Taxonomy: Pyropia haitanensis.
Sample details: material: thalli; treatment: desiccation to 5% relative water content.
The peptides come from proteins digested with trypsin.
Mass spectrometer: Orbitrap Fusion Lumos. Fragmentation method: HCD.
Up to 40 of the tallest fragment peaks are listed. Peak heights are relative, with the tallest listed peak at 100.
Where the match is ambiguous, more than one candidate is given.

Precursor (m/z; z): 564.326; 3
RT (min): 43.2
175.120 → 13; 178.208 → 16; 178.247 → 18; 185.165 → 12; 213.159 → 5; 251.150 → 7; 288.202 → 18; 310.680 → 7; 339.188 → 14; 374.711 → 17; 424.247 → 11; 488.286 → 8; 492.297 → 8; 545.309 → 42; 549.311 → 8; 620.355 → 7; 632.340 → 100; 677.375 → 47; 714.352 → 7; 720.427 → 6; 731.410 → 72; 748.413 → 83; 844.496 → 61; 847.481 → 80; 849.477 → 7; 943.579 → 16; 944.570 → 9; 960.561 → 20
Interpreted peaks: {"175.120": "y1", "288.202": "y2", "488.286": "y4", "545.309": "y5", "632.340": "y6", "731.410": "y7", "844.496": "y8", "251.150": "b2", "492.297": "b5", "549.311": "b6", "620.355": "b7", "310.680": "b7^2", "677.375": "b8", "339.188": "b8^2", "748.413": "b9", "374.711": "b9^2", "847.481": "b10", "424.247": "b10^2", "960.561": "b11", "185.165": "internal-VL-28", "213.159": "internal-VL"}
Possible peptides:
  HLAGLGAGAVLVSGAELR - very strong, 99%
Modified residues: none
Calculated monoisotopic mass: 1689.9526 Da
Explained intensity: 89%
Cleavages seen: 13 of 17
Neutral mass: 1689.956 Da
Order taken from the database: H1-L2, A3-L5, A15-E16